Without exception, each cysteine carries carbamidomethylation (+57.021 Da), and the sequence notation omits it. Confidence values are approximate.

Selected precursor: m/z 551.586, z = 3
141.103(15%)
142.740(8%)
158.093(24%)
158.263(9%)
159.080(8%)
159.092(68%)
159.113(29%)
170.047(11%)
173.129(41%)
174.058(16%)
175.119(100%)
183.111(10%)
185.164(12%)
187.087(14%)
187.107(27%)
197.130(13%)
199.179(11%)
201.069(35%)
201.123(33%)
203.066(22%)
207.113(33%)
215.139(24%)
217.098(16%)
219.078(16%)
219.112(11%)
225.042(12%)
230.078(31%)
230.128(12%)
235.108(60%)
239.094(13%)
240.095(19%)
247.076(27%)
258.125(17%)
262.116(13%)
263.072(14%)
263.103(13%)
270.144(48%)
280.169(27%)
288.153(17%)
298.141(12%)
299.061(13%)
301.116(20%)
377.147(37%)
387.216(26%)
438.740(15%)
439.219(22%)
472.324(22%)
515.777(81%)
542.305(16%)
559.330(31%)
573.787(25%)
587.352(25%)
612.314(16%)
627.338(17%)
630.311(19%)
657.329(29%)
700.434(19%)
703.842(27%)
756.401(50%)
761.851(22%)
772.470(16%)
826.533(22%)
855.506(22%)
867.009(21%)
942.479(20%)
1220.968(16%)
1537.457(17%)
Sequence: MDFNDAWVDEVRR, probability 0.99
Modifications: none | Elemental formula: C71H105N21O23S | Calculated mass: 1651.7413 Da | Matched intensity: 38% | Bond coverage: 6 of 12 | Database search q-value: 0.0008 | Protein: Peptide transporter ptr2 (MMYC01_208102, A0A175VZL0) | Protein positions: 349-361 | Organism: Madurella mycetomatis | Measured neutral mass: 1651.736 Da | Cleavage: one end was not made by the enzyme
Annotation: y1-NH3 158.093 | imm(W) 159.092 | y1 175.119 | a2 219.078 | b2 247.076 | y4++ 280.169 | NDA internal 301.116 | DFN internal 377.147 | y6++ 387.216 | y8++ 515.777 | y4-NH3 542.305 | y4 559.330 | y10++ 630.311 | y5-NH3 657.329 | y11++ 703.842 | y6-NH3 756.401 | y7-NH3 942.479

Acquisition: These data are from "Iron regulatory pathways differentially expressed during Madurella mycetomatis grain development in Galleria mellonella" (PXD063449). The biological material was derived from Madurella mycetomatis. Madurella mycetomatis grain formation was studied in a Galleria mellonella larval infection model by transcriptomics. Proteins were digested with trypsin. The peptide ions were fragmented by HCD; the mass spectrometer was Q Exactive.